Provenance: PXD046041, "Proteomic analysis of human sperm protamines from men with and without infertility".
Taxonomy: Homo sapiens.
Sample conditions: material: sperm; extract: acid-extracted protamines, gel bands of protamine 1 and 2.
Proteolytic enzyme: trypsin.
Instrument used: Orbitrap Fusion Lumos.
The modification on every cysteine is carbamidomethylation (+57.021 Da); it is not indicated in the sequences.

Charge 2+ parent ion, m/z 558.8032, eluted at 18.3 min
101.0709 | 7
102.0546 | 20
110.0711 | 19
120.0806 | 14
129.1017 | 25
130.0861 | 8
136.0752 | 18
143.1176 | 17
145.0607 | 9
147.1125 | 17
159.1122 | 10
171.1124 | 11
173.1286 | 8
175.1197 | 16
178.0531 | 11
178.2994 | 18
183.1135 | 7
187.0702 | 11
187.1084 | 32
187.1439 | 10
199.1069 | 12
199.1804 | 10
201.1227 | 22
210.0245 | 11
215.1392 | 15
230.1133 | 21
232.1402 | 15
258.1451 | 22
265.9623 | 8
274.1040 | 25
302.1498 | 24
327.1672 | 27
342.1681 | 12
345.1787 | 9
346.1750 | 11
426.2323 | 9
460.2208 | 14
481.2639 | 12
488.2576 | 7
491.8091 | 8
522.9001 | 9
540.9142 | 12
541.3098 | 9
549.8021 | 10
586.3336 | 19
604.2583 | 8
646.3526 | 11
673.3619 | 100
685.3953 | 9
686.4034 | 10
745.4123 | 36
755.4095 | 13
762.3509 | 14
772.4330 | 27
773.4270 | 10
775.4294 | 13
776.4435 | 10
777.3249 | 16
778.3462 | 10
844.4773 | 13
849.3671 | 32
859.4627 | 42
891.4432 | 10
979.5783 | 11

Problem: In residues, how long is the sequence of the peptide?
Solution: It contains 11 residues.

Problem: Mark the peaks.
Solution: 230.11: y2, 586.33: y5, 673.36: y6, 772.43: y7, 859.46: y8, 145.06: b2, 258.15: b3, 345.18: b4, 755.41: y7-NH3, 327.17: b4-H2O, 426.23: b5-H2O, 549.80: precursor-H2O++

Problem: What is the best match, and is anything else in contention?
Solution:
1. SGLSVSSLRPN [99%]

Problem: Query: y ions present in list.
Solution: y2, y5, y6, y7 and y8.

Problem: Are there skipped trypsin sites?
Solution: Missed sites: 0.